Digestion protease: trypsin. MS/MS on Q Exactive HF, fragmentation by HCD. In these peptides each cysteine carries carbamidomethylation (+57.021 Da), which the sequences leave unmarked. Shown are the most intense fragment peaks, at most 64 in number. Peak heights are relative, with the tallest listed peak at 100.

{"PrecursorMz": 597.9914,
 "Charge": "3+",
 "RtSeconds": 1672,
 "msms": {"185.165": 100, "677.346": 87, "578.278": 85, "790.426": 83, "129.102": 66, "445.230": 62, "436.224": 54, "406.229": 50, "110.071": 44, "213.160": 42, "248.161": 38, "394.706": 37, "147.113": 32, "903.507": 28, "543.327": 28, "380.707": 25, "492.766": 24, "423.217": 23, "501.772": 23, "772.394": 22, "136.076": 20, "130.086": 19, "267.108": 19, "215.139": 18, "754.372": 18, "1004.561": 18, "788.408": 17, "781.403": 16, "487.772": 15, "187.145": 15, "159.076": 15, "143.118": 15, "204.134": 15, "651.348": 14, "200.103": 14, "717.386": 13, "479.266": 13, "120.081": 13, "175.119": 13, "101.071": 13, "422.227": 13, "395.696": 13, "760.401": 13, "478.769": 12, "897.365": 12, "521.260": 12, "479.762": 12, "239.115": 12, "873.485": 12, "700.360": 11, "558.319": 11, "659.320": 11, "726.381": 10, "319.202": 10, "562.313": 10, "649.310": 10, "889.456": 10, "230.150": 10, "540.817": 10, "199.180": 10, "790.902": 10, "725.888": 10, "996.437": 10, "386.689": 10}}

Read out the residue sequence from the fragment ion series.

A precursor at m/z 597.9914 with charge 3+ means a neutral mass of 1790.952 Da.

Beginning at water plus a proton (19.018), read the y ions from the C-terminus:
y1 147.113: +128.095 = K
y2 248.161: +101.048 = T
y3 319.202: +71.041 = A
y4 406.229: +87.027 = S
y5 521.260: +115.031 = D
y6 578.278: +57.018 = G
y7 677.346: +99.068 = V
y8 790.426: +113.080 = L/I
y9 903.507: +113.081 = L/I
y10 1004.561: +101.054 = T
Gap from the last y ion to MH+: 787.40 = an unresolved gap

b ions read from the N-terminal end; the starting point is a proton (1.007):
b2 213.160: +212.153 = a mass that would fit L/I + V
b4 479.266: +266.106 = a mass that would fit E + H
b6 651.348: +172.082 = a mass that would fit A + T
b7 788.408: +137.060 = H
b8 889.456: +101.048 = T

Combined: <gap 212.153><gap 266.106><gap 172.082>HTLLVGDSATK. These steps give only the mass of each gap. Mass does not tell L from I, so L stands for either.

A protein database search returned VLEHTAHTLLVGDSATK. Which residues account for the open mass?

212.153 Da is VL, whose residues add up to 212.152.
266.106 Da is EH, whose residues add up to 266.102.
172.082 Da is TA, whose residues add up to 172.085.
The peptide's calculated mass is 1790.953 Da.

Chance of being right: 0.99
Fragment assignments:
mz,ion
185.165,a2
677.346,y7
578.278,y6
790.426,y8
129.102,y1-H2O
445.230,b8++
436.224,b8-H2O++
406.229,y4
110.071,imm H
213.160,b2
248.161,y2
394.706,b7++
147.113,y1
903.507,y9
492.766,b9-H2O++
501.772,b9++
130.086,y1-NH3
267.108,internal EH
215.139,internal TL
1004.561,y10
788.408,b7
781.403,y15-H2O++
187.145,internal TL-CO
159.076,internal SA
651.348,b6
479.266,b4
521.260,y5
239.115,internal HT
558.319,b10++
319.202,y3
562.313,y11-H2O++
889.456,b8
230.150,y2-H2O
725.888,y14++